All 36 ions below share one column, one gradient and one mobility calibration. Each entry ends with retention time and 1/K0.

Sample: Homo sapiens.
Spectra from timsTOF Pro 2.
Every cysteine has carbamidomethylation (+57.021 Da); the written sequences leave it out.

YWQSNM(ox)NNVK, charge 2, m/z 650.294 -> 1/K0 0.958, RT 34.9 min
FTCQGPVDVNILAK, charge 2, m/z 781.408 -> 1/K0 1.075, RT 70.1 min
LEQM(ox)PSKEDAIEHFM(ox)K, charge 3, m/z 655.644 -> 1/K0 0.955, RT 39.9 min
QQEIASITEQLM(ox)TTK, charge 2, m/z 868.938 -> 1/K0 1.111, RT 65.2 min
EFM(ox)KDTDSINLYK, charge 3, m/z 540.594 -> 1/K0 0.858, RT 50.1 min
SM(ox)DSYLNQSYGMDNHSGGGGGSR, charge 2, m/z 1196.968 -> 1/K0 1.244, RT 43.4 min
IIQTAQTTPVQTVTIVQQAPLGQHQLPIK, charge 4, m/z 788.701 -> 1/K0 1.036, RT 78.7 min
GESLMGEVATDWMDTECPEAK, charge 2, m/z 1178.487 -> 1/K0 1.261, RT 87.3 min
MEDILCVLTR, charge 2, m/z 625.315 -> 1/K0 0.951, RT 83.8 min
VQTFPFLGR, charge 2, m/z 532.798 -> 1/K0 0.866, RT 72.2 min
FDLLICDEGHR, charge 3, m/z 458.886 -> 1/K0 0.785, RT 62.5 min
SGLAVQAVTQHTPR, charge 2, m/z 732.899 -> 1/K0 1.100, RT 43.9 min
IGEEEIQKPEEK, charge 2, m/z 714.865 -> 1/K0 1.032, RT 32.6 min
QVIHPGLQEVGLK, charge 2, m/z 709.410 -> 1/K0 1.045, RT 54.8 min
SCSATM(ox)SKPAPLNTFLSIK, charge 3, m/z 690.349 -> 1/K0 0.901, RT 68.3 min
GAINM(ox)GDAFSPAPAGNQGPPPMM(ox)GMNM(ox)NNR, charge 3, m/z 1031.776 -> 1/K0 1.053, RT 62.0 min
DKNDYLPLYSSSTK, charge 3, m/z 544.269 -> 1/K0 0.859, RT 56.5 min
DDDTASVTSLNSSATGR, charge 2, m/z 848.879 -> 1/K0 1.085, RT 47.7 min
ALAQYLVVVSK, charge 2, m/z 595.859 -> 1/K0 0.957, RT 70.6 min
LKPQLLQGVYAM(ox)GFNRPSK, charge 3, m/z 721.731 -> 1/K0 1.018, RT 60.5 min
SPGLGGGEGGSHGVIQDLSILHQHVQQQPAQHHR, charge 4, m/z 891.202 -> 1/K0 1.075, RT 56.5 min
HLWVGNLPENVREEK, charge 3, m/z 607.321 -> 1/K0 0.924, RT 54.4 min
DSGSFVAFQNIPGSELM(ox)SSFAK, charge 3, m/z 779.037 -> 1/K0 0.930, RT 89.2 min
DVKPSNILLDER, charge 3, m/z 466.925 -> 1/K0 0.774, RT 57.3 min
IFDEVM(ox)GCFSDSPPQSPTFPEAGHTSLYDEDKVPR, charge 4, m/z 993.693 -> 1/K0 1.065, RT 76.6 min
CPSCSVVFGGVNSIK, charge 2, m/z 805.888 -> 1/K0 1.071, RT 62.5 min
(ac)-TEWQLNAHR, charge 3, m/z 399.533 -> 1/K0 0.743, RT 16.8 min
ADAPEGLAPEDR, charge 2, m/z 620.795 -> 1/K0 0.949, RT 40.0 min
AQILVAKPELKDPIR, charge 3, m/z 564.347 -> 1/K0 0.929, RT 57.1 min
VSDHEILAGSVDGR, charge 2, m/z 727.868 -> 1/K0 1.039, RT 43.2 min
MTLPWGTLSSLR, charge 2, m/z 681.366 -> 1/K0 0.982, RT 86.8 min
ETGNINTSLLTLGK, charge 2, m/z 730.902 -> 1/K0 1.036, RT 69.4 min
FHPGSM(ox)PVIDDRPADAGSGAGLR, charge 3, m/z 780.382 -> 1/K0 0.962, RT 49.6 min
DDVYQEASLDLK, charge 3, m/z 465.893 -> 1/K0 0.736, RT 58.7 min
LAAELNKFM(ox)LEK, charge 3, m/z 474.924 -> 1/K0 0.766, RT 58.2 min
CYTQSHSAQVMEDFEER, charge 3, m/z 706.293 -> 1/K0 0.911, RT 52.2 min